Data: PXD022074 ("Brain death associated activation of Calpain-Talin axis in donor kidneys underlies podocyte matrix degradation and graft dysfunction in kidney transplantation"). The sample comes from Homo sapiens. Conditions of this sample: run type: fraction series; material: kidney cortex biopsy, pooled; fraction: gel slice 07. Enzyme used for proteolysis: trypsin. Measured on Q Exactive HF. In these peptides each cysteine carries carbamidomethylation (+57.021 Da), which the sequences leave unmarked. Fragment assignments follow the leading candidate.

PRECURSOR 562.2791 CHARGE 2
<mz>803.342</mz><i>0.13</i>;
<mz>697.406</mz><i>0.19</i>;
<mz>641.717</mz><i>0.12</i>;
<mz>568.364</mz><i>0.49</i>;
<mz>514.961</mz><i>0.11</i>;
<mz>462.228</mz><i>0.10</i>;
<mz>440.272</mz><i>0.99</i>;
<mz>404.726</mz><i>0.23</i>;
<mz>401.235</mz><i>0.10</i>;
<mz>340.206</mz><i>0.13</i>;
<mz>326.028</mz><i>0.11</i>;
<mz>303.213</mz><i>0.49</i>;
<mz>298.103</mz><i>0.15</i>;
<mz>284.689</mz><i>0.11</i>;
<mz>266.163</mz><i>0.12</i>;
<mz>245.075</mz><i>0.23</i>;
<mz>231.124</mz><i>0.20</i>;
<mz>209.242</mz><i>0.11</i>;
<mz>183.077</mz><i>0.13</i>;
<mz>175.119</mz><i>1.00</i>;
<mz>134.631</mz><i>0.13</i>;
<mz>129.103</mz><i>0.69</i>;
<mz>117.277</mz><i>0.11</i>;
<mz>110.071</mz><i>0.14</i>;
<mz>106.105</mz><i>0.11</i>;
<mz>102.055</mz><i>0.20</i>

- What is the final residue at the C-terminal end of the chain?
  It is arginine (R).

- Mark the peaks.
  175.119,y(1) +R
303.213,y(2) +K
440.272,y(3) +H
568.364,y(4) +K
284.689,y(4)++
697.406,y(5) +E
183.077,b(2) +[Gln->pyro-Glu]-QA
298.103,b(3) +D
340.206,y(5)-H2O++
404.726,y(6)-H2O++
803.342,b(7)-H2O
245.075,int. DE
102.055,immonium E
110.071,immonium H

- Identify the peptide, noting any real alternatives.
  1. [Gln->pyro-Glu]-QADEEKHKR (confidence 0.99)

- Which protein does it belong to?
  Exportin-1 (XPO1, O14980), residues 1044 to 1052.

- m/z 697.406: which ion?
  That peak, m/z 697.406, is y(5): the last 5 residues (EKHKR), charge 1+.

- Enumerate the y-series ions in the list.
  y1, y2, y3, y4 and y5.